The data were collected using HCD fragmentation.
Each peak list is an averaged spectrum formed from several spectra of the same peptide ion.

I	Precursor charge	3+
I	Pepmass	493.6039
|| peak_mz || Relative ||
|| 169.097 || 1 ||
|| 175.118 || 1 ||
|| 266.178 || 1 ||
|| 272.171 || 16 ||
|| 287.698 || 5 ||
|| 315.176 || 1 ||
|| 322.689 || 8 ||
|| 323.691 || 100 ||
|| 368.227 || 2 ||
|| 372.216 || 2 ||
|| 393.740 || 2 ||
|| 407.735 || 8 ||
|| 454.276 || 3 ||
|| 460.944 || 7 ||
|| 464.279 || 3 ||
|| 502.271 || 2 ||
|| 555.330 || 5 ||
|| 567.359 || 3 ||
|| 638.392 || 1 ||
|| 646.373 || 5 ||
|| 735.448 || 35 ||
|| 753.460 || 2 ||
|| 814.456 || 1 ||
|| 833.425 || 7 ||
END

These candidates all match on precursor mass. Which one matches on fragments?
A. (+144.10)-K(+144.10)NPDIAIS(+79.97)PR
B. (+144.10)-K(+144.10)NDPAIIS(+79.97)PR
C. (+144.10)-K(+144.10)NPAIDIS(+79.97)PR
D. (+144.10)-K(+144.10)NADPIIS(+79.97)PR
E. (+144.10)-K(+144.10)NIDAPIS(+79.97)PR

B - (+144.10)-K(+144.10)NDPAIIS(+79.97)PR.

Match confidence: very high
Peak annotations: 323.69: b3²⁺; 735.45: y7-H3PO4; 272.17: y2; 407.74: b5²⁺; 460.94: p-H3PO4³⁺; 833.43: y7; 646.37: b3; 555.33: b8-H3PO4²⁺; 454.28: y4-H3PO4; 464.28: b6²⁺; 567.36: y5-H3PO4; 368.23: y7-H3PO4²⁺; 372.22: b4²⁺; 175.12: y1; 638.39: y6-H3PO4; 266.18: b2²⁺; 814.46: b5; 169.10: internal-PA; 315.18: b3-NH3²⁺